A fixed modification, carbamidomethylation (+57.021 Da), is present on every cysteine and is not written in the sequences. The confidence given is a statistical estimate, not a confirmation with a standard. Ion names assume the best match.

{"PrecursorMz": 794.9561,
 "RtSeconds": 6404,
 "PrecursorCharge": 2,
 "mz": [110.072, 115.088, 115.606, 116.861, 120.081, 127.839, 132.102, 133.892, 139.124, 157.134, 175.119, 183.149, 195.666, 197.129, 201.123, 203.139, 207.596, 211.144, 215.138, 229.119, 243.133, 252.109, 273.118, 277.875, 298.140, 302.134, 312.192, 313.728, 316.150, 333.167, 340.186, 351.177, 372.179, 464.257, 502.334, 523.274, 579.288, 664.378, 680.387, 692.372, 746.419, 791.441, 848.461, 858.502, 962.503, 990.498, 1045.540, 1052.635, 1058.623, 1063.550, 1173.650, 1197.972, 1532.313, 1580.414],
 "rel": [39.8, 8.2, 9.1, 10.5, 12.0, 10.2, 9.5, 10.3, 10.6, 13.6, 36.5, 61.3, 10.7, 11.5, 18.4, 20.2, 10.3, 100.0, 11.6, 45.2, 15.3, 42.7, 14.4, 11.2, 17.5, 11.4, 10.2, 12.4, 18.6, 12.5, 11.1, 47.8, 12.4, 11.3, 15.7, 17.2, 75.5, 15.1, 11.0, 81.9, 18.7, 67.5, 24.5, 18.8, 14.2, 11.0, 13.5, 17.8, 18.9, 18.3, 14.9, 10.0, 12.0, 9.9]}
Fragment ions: 110.07 is imm. H, 132.10 is y1+, 183.15 is internal-PL-CO, 201.12 is internal-ID-CO, 203.14 is y2+, 211.14 is internal-PL, 229.12 is internal-ID, 252.11 is b2+, 273.12 is internal-GNT, 312.19 is internal-TPL, 333.17 is b3-H2O+, 351.18 is b3+, 464.26 is b4+, 523.27 is b10-H2O++, 579.29 is b5+, 664.38 is a6+, 692.37 is b6+, 791.44 is b7+, 848.46 is b8+, 962.50 is b9+, 1045.54 is b10-H2O+, 1063.55 is b10+
Putative peptide: HNVIDLVGNTPLIAL
Conf.: high, 99%
Next best: none in contention
Modifications: none | Cleavages seen: 11 of 14 | Species: Saccharomyces cerevisiae | Observed mass: 1587.898 Da | Peptide ends: one end was not made by the enzyme | Order not fixed by the main ion series: H1-N2, P11-I13

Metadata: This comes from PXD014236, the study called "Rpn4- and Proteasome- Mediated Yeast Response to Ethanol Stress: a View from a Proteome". The sample analysed here came from Saccharomyces cerevisiae. Baker's yeast strains (wild type, RPN4 deletion, and reduced-proteasome PRE1 promoter mutant) were exposed briefly to ethanol. The proteomes were compared to see how the ubiquitin-proteasome system and Rpn4 shape the ethanol stress response. Cells lysed by sonication in ProteaseMAX, reduced, alkylated, trypsin digested, desalted on Oasis HLB. Nano LC C18 (120 min gradient) on Q Exactive HF, DDA top 15. The sample: medium: YPD. Proteins were cut into peptides with trypsin. The mass spectrometer used for acquisition was Q Exactive HF.